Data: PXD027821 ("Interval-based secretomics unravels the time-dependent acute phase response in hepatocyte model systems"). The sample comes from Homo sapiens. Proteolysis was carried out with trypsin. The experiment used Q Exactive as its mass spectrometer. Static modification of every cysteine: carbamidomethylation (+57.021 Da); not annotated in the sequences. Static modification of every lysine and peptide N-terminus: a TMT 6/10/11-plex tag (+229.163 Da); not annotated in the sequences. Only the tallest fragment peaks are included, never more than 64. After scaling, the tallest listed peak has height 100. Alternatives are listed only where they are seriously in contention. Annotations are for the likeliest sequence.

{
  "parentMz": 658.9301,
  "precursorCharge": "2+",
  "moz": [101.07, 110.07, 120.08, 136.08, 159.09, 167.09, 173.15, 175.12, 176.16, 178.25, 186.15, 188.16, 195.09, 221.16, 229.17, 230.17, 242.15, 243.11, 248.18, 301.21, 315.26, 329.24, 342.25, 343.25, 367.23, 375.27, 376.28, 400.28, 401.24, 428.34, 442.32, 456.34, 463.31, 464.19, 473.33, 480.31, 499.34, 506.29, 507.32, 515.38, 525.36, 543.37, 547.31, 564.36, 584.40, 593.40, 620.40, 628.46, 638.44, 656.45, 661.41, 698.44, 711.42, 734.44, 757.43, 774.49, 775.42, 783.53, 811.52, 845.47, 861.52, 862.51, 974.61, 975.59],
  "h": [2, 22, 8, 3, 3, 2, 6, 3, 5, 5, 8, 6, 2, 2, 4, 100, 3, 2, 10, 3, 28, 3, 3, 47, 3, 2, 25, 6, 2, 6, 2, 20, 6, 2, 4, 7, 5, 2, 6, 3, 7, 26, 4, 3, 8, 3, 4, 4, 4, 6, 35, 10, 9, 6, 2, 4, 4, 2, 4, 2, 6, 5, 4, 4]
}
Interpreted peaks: cleaved tag at 230.17; b1 at 343.25; y4 at 661.41; a1 at 315.26; b3 at 543.37; y1 at 376.28; b2 at 456.34; b3-H2O at 525.36; y6 at 861.52; b4 at 656.45; y2 at 463.31; a2 at 428.34; b4-H2O at 638.44; y5 at 774.49; a4 at 628.46; y7 at 974.61; y3 at 564.36; a3 at 515.38
Candidate peptides:
1. LISLPTSK	firm, 99%
Modifications: only the fixed ones | Elemental formula: C55[13C]8H111N11[15N]2O16 | Calculated monoisotopic mass: 1315.8481 Da | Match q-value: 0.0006